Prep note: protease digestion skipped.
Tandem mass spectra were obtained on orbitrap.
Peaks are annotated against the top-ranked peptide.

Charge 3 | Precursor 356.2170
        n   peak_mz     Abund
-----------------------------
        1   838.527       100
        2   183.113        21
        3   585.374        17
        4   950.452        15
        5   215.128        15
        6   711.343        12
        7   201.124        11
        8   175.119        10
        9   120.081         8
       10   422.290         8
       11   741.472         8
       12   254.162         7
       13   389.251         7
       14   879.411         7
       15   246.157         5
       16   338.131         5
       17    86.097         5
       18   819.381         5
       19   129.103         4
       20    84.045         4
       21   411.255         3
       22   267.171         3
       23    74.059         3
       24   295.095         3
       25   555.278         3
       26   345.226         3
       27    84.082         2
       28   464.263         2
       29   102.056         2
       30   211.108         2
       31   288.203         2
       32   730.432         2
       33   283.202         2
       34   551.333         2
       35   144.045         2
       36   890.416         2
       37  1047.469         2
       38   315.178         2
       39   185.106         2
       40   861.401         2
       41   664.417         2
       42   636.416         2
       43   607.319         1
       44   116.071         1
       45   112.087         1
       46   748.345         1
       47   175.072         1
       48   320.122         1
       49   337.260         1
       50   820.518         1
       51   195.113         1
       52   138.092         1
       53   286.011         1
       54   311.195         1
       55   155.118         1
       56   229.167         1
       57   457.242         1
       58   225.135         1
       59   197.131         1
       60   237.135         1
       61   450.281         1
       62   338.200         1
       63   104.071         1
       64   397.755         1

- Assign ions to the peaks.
  immonium T = 74.059, immonium E-H2O = 84.045, immonium L/I = 86.097, a1 = 102.056, immonium R-NH3 = 112.087, y1 = 175.119, a2 = 201.124, b2-H2O = 211.108, PR internal = 254.162, y2 = 288.203, y3 = 389.251, y7-NH3²⁺ = 411.255, VPRP internal = 450.281, b4-H2O = 464.263, PRPVT internal = 551.333, y5 = 585.374, PRPVTL internal = 664.417, y6 = 741.472, y7-H2O = 820.518, y7 = 838.527

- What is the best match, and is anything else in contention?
  EVPRPVTLR, 99%

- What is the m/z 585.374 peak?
  m/z: 585.374 | Ion: y5 | Description: the last 5 residues (PVTLR), charge 1+

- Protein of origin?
  28S rRNA (cytosine(4447)-C(5))-methyltransferase (NOP2, P46087), residues 305 to 313.

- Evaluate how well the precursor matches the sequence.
  The m/z should be 356.2171 in theory, so the error is -0.3 ppm.

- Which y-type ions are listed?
  y1, y2, y3, y5, y6 and y7.